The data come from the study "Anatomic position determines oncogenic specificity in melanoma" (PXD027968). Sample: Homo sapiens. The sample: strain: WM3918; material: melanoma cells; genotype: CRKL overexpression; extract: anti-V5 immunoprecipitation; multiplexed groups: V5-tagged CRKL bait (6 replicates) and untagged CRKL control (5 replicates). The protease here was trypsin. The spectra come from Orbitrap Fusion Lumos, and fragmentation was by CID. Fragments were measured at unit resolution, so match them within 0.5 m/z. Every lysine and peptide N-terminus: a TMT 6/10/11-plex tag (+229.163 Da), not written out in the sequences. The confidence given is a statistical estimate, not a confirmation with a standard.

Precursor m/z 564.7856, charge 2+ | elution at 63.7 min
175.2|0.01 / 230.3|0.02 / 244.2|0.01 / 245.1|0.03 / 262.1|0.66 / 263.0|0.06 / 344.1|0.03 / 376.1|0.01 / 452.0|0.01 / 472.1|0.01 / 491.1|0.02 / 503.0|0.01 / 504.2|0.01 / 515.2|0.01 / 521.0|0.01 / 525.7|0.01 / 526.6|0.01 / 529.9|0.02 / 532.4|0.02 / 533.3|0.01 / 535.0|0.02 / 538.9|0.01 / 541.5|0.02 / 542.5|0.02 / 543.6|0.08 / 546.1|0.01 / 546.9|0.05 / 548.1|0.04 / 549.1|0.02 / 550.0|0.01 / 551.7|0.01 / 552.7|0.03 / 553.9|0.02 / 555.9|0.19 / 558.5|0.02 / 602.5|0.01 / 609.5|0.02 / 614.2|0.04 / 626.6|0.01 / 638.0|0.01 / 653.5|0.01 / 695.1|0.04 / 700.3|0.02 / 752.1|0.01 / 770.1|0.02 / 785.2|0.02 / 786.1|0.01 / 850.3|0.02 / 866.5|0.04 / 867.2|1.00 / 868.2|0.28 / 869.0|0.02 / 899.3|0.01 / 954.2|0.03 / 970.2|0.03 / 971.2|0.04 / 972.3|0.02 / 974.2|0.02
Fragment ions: y2 at 262.1, b1 at 344.1, b2 at 491.1, b4 at 695.1, b6 at 867.2, b7 at 954.2, prec-18^2 at 555.9, b6 13C at 868.2
Ranked matches:
* NFGFGDSR [99%]
Mods: only the fixed ones
Elemental formula: C47[13C]4H74N13[15N]O15
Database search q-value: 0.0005
Organism: Homo sapiens
Neutral mass: 1127.557 Da